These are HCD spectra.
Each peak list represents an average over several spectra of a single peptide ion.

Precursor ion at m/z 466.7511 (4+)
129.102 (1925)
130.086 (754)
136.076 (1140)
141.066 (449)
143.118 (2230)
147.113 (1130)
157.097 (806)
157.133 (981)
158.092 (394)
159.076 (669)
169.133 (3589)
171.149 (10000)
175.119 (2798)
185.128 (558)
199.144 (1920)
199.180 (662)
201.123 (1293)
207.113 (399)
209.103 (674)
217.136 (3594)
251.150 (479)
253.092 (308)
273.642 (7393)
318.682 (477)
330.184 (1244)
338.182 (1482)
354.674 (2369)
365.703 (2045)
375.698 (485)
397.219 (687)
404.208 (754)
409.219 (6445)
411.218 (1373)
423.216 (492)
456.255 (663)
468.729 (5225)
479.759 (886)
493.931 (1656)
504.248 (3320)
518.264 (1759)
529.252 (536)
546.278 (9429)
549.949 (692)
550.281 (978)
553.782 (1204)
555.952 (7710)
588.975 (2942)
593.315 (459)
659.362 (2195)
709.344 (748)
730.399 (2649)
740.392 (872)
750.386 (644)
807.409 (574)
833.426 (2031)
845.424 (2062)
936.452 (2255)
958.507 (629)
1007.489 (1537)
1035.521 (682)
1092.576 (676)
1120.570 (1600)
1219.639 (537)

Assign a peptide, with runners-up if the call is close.
VVGELRHDLDALHAYR (near certain, 99%)

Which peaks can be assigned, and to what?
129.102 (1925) internal VG-CO
130.086 (754) unknown
136.076 (1140) Y immonium
141.066 (449) unknown
143.118 (2230) unknown
147.113 (1130) unknown
157.097 (806) internal VG
157.133 (981) internal AL-CO
158.092 (394) y1-NH3
159.076 (669) unknown
169.133 (3589) unknown
171.149 (10000) a2
175.119 (2798) y1
185.128 (558) internal AL
199.144 (1920) b2
199.180 (662) unknown
201.123 (1293) unknown
207.113 (399) unknown
209.103 (674) internal HA
217.136 (3594) unknown
251.150 (479) internal LH
253.092 (308) internal HD
273.642 (7393) y4++
318.682 (477) unknown
330.184 (1244) y5++
338.182 (1482) y2
354.674 (2369) unknown
365.703 (2045) y6++
375.698 (485) unknown
397.219 (687) unknown
404.208 (754) unknown
409.219 (6445) y3
411.218 (1373) unknown
423.216 (492) y7++
456.255 (663) internal GELR
468.729 (5225) unknown
479.759 (886) y8++
493.931 (1656) y12+++
504.248 (3320) unknown
518.264 (1759) unknown
529.252 (536) y4-NH3
546.278 (9429) y4
549.949 (692) unknown
550.281 (978) unknown
553.782 (1204) unknown
555.952 (7710) y14+++
588.975 (2942) y15+++
593.315 (459) unknown
659.362 (2195) y5
709.344 (748) unknown
730.399 (2649) y6
740.392 (872) y12++
750.386 (644) unknown
807.409 (574) unknown
833.426 (2031) y14++
845.424 (2062) y7
936.452 (2255) unknown
958.507 (629) y8
1007.489 (1537) unknown
1035.521 (682) unknown
1092.576 (676) unknown
1120.570 (1600) unknown
1219.639 (537) unknown

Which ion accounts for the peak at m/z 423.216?
Peak at m/z 423.216, assigned y7++: the last 7 residues (DALHAYR), charge 2+.

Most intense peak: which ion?
Ion a2 is the peak at m/z 171.149: the first 2 residues (VV), charge 1+, minus CO.

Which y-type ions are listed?
y1, y2, y3, y4, y5, y6, y7, y8, y12, y14 and y15.